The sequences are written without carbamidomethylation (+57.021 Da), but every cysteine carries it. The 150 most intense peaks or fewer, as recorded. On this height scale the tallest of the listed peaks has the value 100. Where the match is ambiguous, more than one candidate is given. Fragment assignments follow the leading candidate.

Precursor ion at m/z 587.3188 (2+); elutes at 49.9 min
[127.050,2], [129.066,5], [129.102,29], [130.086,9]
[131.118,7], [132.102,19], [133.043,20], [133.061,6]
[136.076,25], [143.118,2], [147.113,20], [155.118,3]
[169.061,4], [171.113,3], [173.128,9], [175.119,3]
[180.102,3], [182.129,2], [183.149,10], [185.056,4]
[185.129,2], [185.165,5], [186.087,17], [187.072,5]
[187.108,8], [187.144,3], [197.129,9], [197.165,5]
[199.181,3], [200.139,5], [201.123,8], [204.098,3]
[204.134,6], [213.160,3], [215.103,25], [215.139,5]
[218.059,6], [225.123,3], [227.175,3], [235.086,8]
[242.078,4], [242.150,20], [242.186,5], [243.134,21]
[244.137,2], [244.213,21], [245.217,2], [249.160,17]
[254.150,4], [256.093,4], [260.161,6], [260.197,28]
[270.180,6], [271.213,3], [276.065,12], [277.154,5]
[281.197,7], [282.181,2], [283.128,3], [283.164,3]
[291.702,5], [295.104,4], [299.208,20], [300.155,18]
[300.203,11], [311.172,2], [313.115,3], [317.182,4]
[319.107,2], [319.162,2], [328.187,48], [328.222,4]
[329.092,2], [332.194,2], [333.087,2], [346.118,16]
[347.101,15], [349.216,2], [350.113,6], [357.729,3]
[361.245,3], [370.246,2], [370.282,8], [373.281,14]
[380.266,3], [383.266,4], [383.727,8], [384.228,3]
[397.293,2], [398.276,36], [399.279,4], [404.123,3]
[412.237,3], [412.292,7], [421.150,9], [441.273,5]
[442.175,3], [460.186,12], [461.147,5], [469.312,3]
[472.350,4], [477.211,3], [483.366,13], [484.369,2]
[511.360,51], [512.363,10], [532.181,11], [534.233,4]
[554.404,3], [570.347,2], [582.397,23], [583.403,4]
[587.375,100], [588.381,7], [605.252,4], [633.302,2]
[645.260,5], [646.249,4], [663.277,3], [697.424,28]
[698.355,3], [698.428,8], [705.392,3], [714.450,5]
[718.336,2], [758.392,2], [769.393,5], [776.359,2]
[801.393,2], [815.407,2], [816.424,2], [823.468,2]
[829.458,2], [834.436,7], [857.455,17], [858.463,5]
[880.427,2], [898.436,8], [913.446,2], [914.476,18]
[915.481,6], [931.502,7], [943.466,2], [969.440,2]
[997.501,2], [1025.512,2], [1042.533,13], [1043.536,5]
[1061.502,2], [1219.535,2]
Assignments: 132.102 y1 +L; 260.161 y2 +Q; 317.182 y3 +G; 477.211 y4 +C; 663.277 y6 +AD; 776.359 y7 +I; 200.139 b2 +KA; 299.208 b3 +V; 398.276 b4 +V; 511.360 b5 +I; 582.397 b6 +A; 291.702 b6++; 697.424 b7 +D; 349.216 b7++; 857.455 b8 +C; 914.476 b9 +G; 1042.533 b10 +Q; 242.150 y2-H2O; 243.134 y2-NH3; 300.155 y3-NH3; 460.186 y4-NH3; 645.260 y6-H2O; 646.249 y6-NH3; 182.129 b2-H2O; 281.197 b3-H2O; 282.181 b3-NH3; 380.266 b4-H2O; 1025.512 b10-NH3; 271.213 a3; 370.282 a4; 483.366 a5; 554.404 a6; 829.458 a8; 270.180 int AVV; 333.087 int DCG; 346.118 int CGQ; 347.101 int ADC; 383.266 int AVVI; 404.123 int ADCG; 461.147 int DCGQ; 133.043 imm C(cam); 244.137 y2-NH3 13C; 399.279 b4 13C; 484.369 a5 13C; 512.363 b5 13C; 583.403 b6 13C; 698.428 b7 13C; 858.463 b8 13C; 915.481 b9 13C; 1043.536 b10 13C
Candidates, best first: {"KAVVIADCGQL": "99%"}
PTMs: only the fixed ones | Precursor mass error: +0.6 ppm | Cleavages seen: 9 of 10 | Precursor neutral mass: 1172.623 Da

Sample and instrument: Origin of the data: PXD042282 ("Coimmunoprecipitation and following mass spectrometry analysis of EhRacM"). Sample species: Entamoeba histolytica HM-1:IMSS. Enzyme: trypsin. Instrument = Orbitrap Fusion Lumos.